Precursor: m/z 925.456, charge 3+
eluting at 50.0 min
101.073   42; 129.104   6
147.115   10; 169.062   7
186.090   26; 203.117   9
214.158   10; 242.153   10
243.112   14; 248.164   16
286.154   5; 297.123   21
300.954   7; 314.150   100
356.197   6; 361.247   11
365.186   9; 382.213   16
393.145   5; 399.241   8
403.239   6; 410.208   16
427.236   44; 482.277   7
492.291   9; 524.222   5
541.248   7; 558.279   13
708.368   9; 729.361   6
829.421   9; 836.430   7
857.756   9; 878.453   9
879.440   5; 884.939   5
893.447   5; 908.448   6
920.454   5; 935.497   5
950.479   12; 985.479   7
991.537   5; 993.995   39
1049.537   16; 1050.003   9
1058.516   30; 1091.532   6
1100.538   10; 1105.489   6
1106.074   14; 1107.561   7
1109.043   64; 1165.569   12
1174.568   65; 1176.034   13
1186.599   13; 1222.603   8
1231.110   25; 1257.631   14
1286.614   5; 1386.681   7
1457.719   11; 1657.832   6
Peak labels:
ion	m/z
y(1)	147.115
y(2)	248.164
y(3)	361.247
y(4)	492.291
y(6)	708.368
y(7)	836.430
y(8)	935.497
y(9)	1049.537
y(10)	1186.599
y(11)	1257.631
y(12)	1386.681
y(13)	1457.719
y(13)++	729.361
y(15)	1657.832
y(15)++	829.421
y(16)++	893.447
y(17)++	950.479
y(18)++	993.995
y(19)++	1058.516
y(20)++	1109.043
y(21)++	1174.568
y(22)++	1231.110
b(2)	186.090
b(3)	314.150
b(4)	427.236
b(5)	558.279
y(1)-H2O	129.104
y(16)-NH3++	884.939
y(18)-NH3++	985.479
y(19)-NH3++	1050.003
y(20)-NH3++	1100.538
y(21)-H2O++	1165.569
y(22)-NH3++	1222.603
y(23)-NH3++	1286.614
b(2)-NH3	169.062
b(3)-NH3	297.123
b(4)-NH3	410.208
b(5)-NH3	541.248
a(3)	286.154
a(4)	399.241
int. QL-CO	214.158
int. QL	242.153
int. NQ	243.112
int. NQL	356.197
immonium Q	101.073
Top hit: ANQLMTESNQSLAEAHNVQSEMLTK
Est. probability: 0.99
Modifications: none
Monoisotopic mass: 2773.3011 Da
Bond coverage: 21 of 24
Source protein: PTS lactose/cellobiose transporter subunit IIA (KII88_00240, A0AB35FWP5)
Protein positions: 38-62

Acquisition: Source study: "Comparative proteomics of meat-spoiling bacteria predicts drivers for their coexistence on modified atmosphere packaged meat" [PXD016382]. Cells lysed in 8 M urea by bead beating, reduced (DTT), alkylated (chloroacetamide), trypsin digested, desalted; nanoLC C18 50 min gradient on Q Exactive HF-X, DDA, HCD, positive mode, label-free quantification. Recorded for this sample: material: bacterial cells; medium: meat simulation medium; time: exponential growth phase. Proteins were cut into peptides with trypsin. Spectra from Q Exactive HF-X, fragmentation method HCD.